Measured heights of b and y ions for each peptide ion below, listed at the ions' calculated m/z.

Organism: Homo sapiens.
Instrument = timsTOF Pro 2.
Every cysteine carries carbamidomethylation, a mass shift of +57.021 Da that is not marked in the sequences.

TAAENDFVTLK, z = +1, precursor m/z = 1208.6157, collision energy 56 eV
460.313 64 y4
602.242 65 b6
607.381 43 y5
722.408 48 y6
749.310 71 b7
848.378 100 b8
949.426 62 b9
1036.531 75 y9
1062.510 43 b10

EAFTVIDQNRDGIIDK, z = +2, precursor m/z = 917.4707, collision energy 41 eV
348.155 39 b3
375.224 83 y3
449.203 80 b4
545.329 84 y5
548.271 32 b5
661.356 91 b6
776.383 88 b7
1018.484 100 b9
1058.559 59 y9
1173.586 50 y10
1174.585 62 b10
1286.670 59 y11
1289.612 39 b11
1385.738 41 y12
1572.802 45 b14

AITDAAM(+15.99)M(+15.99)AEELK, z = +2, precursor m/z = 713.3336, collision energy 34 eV
401.203 36 b4
518.282 81 y4
543.277 68 b6
589.319 53 y5
690.313 22 b7
736.355 41 y6
883.390 72 y7
908.385 45 b9
954.427 69 y8
1025.464 31 y9
1037.428 37 b10
1140.491 53 y10
1166.470 47 b11
1241.539 100 y11

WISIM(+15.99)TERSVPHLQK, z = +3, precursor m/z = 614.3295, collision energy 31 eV
275.171 5 y2
300.171 7 b2
387.203 7 b3
388.255 5 y3
482.788 10 y8^2
500.287 6 b4
525.314 5 y4
597.833 10 y10^2
622.367 13 y5
647.322 2 b5
671.351 18 y11^2
727.366 11 b12^2
727.893 9 y12^2
771.409 100 y13^2
827.951 9 y14^2
847.938 13 b14^2
964.569 9 y8
1093.611 4 y9
1194.659 3 y10

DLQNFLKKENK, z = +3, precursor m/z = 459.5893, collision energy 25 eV
471.220 33 b4
510.795 61 y8^2
518.293 29 y4
574.825 100 y9^2
646.388 83 y5
759.472 67 y6
906.541 61 y7
1020.584 37 y8

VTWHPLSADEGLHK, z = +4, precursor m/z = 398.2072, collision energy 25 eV
284.172 82 y2
454.277 14 y4
485.254 53 y9^2
524.262 58 b4
583.320 28 y5
602.309 100 y11^2
698.347 45 y6
722.354 35 b13^2
769.384 57 y7
856.416 95 y8
892.468 19 b8
969.500 91 y9
1066.553 64 y10

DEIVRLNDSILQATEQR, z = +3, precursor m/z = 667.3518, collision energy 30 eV
366.685 71 y6^2
432.220 67 y3
521.762 100 b9^2
533.268 72 y4
578.304 49 b10^2
604.305 41 y5
698.875 37 b12^2
732.363 39 y6
734.394 39 b13^2
772.413 80 y13^2
840.457 51 b7
845.448 50 y7
878.489 8 y15^2
955.484 30 b8
1042.516 24 b9
1155.600 59 b10

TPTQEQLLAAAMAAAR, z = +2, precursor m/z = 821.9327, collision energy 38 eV
300.155 47 b3
317.193 40 y3
388.230 34 y4
428.214 49 b4
519.271 63 y5
557.257 46 b5
590.308 65 y6
661.345 89 y7
685.315 59 b6
732.382 54 y8
798.399 31 b7
845.466 100 y9
911.483 42 b8
958.550 42 y10
982.520 56 b9
1053.557 28 b10
1086.609 53 y11
1124.595 9 b11
1215.651 44 y12

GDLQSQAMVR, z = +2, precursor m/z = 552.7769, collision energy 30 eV
286.140 18 b3
405.228 12 y3
414.198 13 b4
476.265 26 y4
501.230 20 b5
604.324 15 y5
629.289 14 b6
691.356 100 y6
700.326 13 b7
819.414 47 y7
831.367 5 b8
932.498 14 y8

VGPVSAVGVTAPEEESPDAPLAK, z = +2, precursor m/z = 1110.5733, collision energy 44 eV
353.218 64 b4
428.287 89 y4
440.250 34 b5
499.324 32 y5
511.287 100 b6
610.356 77 b7
667.377 24 b8
711.404 28 y7
766.446 54 b9
798.436 72 y8
867.493 28 b10
927.478 51 y9
938.531 63 b11
1282.616 40 y12
1353.653 54 y13
1454.701 66 y14
1610.791 48 y16

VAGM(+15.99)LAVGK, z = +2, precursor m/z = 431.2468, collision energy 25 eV
303.203 35 y3
374.240 15 y4
487.324 21 y5
488.254 19 b5
559.291 25 b6
634.359 33 y6
658.359 10 b7
691.381 55 y7
762.418 100 y8

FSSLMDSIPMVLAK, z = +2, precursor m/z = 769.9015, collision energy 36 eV
658.396 90 y6
681.291 100 b6
768.323 65 b7
771.480 90 y7
858.512 71 y8
881.407 65 b8
973.539 77 y9
1104.579 90 y10
1208.569 79 b11
1217.663 89 y11